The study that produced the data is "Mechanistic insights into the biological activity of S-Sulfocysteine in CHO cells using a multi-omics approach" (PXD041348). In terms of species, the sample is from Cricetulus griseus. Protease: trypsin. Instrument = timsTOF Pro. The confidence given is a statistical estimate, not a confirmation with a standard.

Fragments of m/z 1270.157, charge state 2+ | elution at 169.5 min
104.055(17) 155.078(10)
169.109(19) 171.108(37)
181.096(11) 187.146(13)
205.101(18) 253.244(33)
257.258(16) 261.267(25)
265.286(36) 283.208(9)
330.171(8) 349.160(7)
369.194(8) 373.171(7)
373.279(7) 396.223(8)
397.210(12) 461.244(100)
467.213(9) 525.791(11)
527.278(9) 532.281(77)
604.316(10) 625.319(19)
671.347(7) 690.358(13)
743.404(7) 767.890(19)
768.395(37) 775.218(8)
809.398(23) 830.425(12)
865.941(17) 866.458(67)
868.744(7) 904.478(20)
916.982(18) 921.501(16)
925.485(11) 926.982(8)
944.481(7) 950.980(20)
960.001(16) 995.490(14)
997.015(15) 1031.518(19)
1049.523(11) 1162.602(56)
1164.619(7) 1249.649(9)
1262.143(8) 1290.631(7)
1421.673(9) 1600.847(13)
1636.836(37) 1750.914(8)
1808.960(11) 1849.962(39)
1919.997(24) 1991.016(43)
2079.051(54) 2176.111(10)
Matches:
#1 (tmtpro)-EINQMEISGDITLTSAAPTMI (prob. 0.90)
Monoisotopic mass: 2538.2882 Da
Intensity explained: 40%
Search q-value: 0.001
Precursor neutral mass: 2538.299 Da
Order not fixed by the main ion series: E1-E6, G9-D10, I11-T12, L13-T14, S15-A16, T19-I21
What each peak is: 104.055 is immonium M; 373.171 is ISGD internal; 461.244 is y4; 532.281 is y5; 690.358 is y7; 904.478 is y9; 1031.518 is b6-H2O; 1049.523 is b6; 1162.602 is b7; 1249.649 is b8; 1421.673 is b10; 1849.962 is b14; 1919.997 is b15-NH3; 1991.016 is b16-NH3; 2079.051 is b17; 2176.111 is b18